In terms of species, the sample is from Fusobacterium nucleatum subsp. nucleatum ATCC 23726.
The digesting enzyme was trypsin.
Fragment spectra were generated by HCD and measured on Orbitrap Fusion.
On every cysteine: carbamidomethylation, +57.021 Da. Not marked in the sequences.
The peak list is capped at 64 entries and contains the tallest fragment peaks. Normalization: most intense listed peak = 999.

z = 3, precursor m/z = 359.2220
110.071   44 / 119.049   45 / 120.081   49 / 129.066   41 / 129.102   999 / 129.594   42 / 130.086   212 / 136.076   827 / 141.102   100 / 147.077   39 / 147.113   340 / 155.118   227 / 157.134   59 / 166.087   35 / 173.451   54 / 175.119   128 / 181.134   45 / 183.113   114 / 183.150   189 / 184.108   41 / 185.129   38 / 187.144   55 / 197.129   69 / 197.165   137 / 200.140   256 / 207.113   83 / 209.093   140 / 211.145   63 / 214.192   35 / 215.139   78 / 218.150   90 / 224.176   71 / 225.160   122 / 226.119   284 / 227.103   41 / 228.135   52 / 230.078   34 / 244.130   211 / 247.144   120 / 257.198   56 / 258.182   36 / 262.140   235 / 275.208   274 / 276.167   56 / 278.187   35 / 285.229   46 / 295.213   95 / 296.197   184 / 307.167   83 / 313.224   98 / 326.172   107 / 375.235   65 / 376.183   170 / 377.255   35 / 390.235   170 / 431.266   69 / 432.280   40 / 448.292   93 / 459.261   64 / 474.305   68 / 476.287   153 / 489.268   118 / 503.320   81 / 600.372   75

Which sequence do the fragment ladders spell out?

Since the precursor at m/z 359.2220 has charge 3+, its neutral mass is 1074.644 Da.

y series (read from the C-terminus; start 19.018, water plus a proton):
y1 147.113: +128.095 = K
y2 275.208: +128.095 = K
y3 390.235: +115.027 = D
y4 503.320: +113.085 = L/I
y5 600.372: +97.052 = P
The last y ion falls 475.28 short of MH+, which corresponds to residues left unassigned

The b ladder begins at 1.007 (a proton) and is read from the N-terminus:
b(n) 313.224: +312.217 = a gap consistent with R + R
b(n) 476.287: +163.063 = Y

From these steps alone: {312.217}YPLDKK. L is written for L/I.

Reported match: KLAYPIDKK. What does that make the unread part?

- KLA: calculated 312.216, observed 312.217
The peptide's calculated mass is 1074.644 Da.

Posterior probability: 99%
Peak labels:
129.102: y1-H2O+
129.594: y2-NH3++
130.086: y1-NH3+
136.076: imm. Y
147.113: y1+
214.192: a2+
224.176: b2-H2O+
225.160: b2-NH3+
257.198: y2-H2O+
258.182: y2-NH3+
275.208: y2+
285.229: a3+
295.213: b3-H2O+
296.197: b3-NH3+
313.224: b3+
326.172: int PID
390.235: y3+
448.292: a4+
459.261: b4-NH3+
476.287: b4+
503.320: y4+
600.372: y5+